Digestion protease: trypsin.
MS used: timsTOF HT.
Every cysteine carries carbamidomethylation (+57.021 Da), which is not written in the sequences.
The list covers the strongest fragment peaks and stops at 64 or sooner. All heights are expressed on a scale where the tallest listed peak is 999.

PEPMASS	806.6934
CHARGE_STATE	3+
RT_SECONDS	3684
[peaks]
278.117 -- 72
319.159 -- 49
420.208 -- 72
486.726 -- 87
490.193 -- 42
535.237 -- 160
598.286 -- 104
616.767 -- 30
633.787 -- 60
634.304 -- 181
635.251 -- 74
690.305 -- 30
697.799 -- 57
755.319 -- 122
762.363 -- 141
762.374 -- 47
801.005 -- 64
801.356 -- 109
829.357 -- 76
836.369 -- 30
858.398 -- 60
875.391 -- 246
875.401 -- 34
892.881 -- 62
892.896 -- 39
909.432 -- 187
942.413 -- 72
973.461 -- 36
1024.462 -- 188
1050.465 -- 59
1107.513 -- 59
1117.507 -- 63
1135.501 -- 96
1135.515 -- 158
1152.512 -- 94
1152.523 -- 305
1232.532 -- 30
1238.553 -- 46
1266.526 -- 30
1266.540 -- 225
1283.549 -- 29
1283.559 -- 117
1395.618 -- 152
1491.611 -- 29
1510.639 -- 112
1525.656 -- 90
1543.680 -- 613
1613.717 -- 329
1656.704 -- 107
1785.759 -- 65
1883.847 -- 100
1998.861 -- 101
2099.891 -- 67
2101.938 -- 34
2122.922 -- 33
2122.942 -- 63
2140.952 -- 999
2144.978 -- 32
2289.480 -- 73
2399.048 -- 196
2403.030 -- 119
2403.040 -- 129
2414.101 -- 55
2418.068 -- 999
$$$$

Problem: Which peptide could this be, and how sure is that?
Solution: YNPDKDAAPYMQDFQVDTN[+0.9840]GK, probability 0.95

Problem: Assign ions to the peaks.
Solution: 2140.952 (y19); 2418.068 (p); 1543.680 (y13); 875.391 (b8); 1266.540 (b11); 1024.462 (y9); 909.432 (y8); 634.304 (y6); 535.237 (y5); 762.363 (y7); 755.319 (b13 2+); 1283.559 (y11); 1656.704 (b14); 598.286 (int(PDKDAA)); 1998.861 (b17); 1883.847 (b16); 1135.501 (b10); 1152.512 (y10); 1525.656 (y13-H2O); 486.726 (b9 2+); 635.251 (int(PYMQD)); 942.413 (b16 2+); 278.117 (b2); 420.208 (y4); 2099.891 (b18); 801.005 (p-NH3 3+); 2122.942 (y19-H2O); 1117.507 (b10-H2O); 892.881 (b15 2+); 633.787 (b11 2+); 1107.513 (a10); 1050.465 (b18 2+); 697.799 (b12 2+); 319.159 (y3); 1238.553 (a11); 490.193 (b4); 1266.526 (y11-NH3); 1491.611 (b13-H2O)

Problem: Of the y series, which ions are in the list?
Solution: y3, y4, y5, y6, y7, y8, y9, y10, y11, y13 and y19.

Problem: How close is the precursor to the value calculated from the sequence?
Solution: With a calculated m/z of 806.6900, the error comes to +4.2 ppm.

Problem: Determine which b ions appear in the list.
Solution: b2, b4, b8, b9, b10, b11, b12, b13, b14, b15, b16, b17 and b18.